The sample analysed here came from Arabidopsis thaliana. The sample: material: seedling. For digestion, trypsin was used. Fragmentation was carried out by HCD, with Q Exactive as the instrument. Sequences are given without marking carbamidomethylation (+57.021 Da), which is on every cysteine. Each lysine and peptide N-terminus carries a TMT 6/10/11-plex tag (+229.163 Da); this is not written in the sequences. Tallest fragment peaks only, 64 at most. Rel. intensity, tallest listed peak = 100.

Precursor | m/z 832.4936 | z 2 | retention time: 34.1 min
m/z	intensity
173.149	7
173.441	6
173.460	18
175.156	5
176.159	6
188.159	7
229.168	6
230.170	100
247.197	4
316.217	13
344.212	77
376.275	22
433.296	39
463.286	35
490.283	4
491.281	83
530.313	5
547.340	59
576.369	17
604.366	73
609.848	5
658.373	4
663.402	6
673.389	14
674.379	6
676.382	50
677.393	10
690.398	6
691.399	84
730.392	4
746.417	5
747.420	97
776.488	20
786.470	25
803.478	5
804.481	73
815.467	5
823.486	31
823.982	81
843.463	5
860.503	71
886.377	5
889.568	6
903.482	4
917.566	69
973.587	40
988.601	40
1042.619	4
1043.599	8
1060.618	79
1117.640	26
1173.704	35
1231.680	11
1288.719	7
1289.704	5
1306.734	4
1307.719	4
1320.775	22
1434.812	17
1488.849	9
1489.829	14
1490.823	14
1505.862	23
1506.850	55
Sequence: NFLSLLAENGK (prob. 99%)
Modified residues: only the fixed ones
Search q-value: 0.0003
Measured neutral mass: 1662.973 Da
Fragment ions:
  230.170 cleaved tag
  316.217 a1
  344.212 b1
  376.275 y1
  433.296 y2
  463.286 a2
  491.281 b2
  530.313 y3-NH3
  547.340 y3
  576.369 a3
  604.366 b3
  658.373 y4-H2O
  663.402 a4
  673.389 b4-H2O
  676.382 y4
  691.399 b4
  730.392 y5-NH3
  747.420 y5
  776.488 a5
  786.470 b5-H2O
  804.481 b5
  823.486 parent-H2O²⁺
  823.982 parent-NH3²⁺
  860.503 y6
  889.568 a6
  917.566 b6
  973.587 y7
  988.601 b7
  1043.599 y8-NH3
  1060.618 y8
  1117.640 b8
  1173.704 y9
  1231.680 b9
  1288.719 b10
  1320.775 y10